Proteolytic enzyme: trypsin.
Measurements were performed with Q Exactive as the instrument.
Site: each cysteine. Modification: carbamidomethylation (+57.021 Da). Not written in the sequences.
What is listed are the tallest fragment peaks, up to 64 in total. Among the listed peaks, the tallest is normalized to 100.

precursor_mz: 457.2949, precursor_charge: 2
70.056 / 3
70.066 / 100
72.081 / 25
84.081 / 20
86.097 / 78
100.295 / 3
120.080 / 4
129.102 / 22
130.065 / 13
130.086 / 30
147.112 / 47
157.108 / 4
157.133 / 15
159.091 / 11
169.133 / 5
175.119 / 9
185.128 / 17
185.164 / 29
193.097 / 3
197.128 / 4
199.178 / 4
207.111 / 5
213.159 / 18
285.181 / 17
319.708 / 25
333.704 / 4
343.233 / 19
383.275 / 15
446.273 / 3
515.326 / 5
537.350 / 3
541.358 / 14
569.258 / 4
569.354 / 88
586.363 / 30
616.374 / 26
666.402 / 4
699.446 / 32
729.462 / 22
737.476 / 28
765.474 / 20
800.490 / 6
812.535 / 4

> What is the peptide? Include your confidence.
  IALGLSLAR: 0.98

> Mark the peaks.
imm. L/I = 86.10, y1-H2O = 157.11, a2 = 157.13, y1 = 175.12, b2 = 185.13, y4 = 446.27, b6-H2O = 537.35, y6 = 616.37, y7 = 729.46, y8 = 800.49
Further peaks fit a co-eluting peptide: RLLWPVK, 2+, precursor 456.29. Ions: y1 = 147.11, y3 = 343.23, b3 = 383.28, b4 = 569.35, b6 = 765.47